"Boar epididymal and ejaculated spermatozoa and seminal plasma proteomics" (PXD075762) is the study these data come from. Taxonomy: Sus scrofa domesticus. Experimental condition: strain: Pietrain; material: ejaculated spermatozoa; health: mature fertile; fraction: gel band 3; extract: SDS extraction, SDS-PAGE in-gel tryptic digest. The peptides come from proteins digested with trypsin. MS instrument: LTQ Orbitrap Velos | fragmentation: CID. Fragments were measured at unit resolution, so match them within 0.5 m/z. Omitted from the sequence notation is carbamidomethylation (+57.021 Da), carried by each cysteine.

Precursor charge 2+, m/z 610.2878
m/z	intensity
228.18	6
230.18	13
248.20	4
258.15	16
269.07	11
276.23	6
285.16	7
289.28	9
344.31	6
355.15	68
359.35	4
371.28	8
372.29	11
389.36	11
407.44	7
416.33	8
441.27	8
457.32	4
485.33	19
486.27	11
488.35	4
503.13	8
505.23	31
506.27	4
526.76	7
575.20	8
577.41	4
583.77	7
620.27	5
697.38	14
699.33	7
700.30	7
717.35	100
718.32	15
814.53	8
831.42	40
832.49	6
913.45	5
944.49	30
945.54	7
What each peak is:
289.28 → y(2)
505.23 → y(4)
620.27 → y(5)
717.35 → y(6)
359.35 → y(6)++
831.42 → y(7)
416.33 → y(7)++
944.49 → y(8)
276.23 → b(2)
389.36 → b(3)
488.35 → y(4)-NH3
699.33 → y(6)-H2O
700.30 → y(6)-NH3
258.15 → b(2)-H2O
371.28 → b(3)-H2O
372.29 → b(3)-NH3
485.33 → b(4)-H2O
697.38 → b(6)-H2O
913.45 → b(8)-H2O
248.20 → a(2)
506.27 → y(4) M+1
718.32 → y(6) M+1
832.49 → y(7) M+1
945.54 → y(8) M+1
Shortlist:
- QFINPDSENR | high
Elemental formula: C51H78N16O19 | Matched intensity: 67% | Backbone bonds with an ion: 6 of 9 | Order not fixed by the main ion series: Q1-F2, S7-E8, N9-R10